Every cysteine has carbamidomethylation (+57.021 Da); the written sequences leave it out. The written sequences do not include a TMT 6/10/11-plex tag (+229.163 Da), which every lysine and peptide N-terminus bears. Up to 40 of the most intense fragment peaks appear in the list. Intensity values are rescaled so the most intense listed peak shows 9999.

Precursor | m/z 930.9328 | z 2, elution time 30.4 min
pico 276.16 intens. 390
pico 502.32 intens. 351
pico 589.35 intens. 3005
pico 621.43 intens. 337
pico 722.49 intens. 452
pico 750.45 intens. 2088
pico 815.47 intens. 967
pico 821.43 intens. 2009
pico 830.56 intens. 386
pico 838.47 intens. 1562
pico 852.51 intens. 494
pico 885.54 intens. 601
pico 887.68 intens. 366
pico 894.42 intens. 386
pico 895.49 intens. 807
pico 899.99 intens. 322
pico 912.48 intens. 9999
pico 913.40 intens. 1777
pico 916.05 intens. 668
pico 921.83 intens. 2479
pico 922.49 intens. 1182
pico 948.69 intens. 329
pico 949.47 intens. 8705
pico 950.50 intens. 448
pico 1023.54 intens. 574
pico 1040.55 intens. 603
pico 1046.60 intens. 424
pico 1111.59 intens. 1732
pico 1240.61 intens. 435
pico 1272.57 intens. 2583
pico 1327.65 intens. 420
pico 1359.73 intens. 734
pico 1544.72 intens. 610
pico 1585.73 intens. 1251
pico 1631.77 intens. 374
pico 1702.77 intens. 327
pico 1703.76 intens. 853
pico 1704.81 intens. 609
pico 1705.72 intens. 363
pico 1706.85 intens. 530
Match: SGCSEAQPPESPETR - 99%
Modifications: only the fixed ones; Molecular formula: C72[13C]4H122N21[15N]O30S; Precursor error: -0.6 ppm; Bonds covered: 10 of 14; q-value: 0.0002; Precursor neutral mass: 1859.851 Da; Residues the ladder does not order: G2-C3, P9-E10, P12-E13, T14-R15
Fragment matches:
  276.16 y2
  502.32 y4
  589.35 y5
  621.43 b4
  722.49 a5
  750.45 b5
  815.47 y7
  821.43 b6
  894.42 y8-H2O
  895.49 y8-NH3
  912.48 y8
  913.40 y8 isotope
  921.83 p-H2O^2
  949.47 b7
  950.50 b7 isotope
  1023.54 y9-NH3
  1040.55 y9
  1046.60 b8
  1111.59 y10
  1240.61 y11
  1272.57 b10
  1327.65 y12
  1359.73 b11
  1544.72 y14
  1585.73 b13

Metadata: The sample derives from Homo sapiens. Enzyme used for proteolysis: trypsin. How were the spectra acquired? On Orbitrap Fusion Lumos, using CID. Fragment tolerance: 0.5 m/z.